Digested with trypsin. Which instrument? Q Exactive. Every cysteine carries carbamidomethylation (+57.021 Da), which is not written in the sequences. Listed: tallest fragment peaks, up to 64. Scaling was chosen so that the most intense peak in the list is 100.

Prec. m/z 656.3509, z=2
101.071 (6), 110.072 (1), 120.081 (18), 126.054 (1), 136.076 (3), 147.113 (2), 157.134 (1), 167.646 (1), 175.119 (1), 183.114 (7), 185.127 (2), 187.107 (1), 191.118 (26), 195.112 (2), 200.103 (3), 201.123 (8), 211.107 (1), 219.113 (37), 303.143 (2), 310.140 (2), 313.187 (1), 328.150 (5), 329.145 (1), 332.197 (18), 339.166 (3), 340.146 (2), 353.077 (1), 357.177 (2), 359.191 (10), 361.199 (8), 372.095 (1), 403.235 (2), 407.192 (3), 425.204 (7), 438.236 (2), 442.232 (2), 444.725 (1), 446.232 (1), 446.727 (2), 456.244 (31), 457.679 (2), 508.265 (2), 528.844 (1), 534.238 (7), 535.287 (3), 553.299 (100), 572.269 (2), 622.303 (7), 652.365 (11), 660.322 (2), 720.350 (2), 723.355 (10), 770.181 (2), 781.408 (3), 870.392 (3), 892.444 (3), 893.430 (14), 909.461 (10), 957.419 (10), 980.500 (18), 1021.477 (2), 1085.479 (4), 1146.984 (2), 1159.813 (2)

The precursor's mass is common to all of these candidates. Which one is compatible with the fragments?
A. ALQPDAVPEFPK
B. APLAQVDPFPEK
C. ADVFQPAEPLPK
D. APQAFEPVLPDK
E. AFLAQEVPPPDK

Answer: E (AFLAQEVPPPDK).

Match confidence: 99%
Explained peaks: imm(Q) (101.071); imm(F) (120.081); y1 (147.113); internal LA-CO (157.134); internal LA (185.127); a2 (191.118); internal PP (195.112); internal AQ (200.103); b2 (219.113); internal PPD (310.140); internal LAQ (313.187); internal AQE (329.145); b3 (332.197); y3 (359.191); b4 (403.235); internal PPPD (407.192); y4-H2O (438.236); internal LAQE (442.232); y8-H2O++ (446.232); y8-NH3++ (446.727); y4 (456.244); y5-H2O (535.287); y5 (553.299); y6 (652.365); b6 (660.322); y7 (781.408); y8-NH3 (892.444); y8 (909.461); y9 (980.500)
Probably mixed in: EVQSM[+15.9949]TNFWR, 2+, precursor 657.30. Ions: y1 (175.119); b3 (357.177); y2 (361.199); y3 (508.265); y5 (723.355); y6 (870.392); y7 (957.419); y8 (1085.479)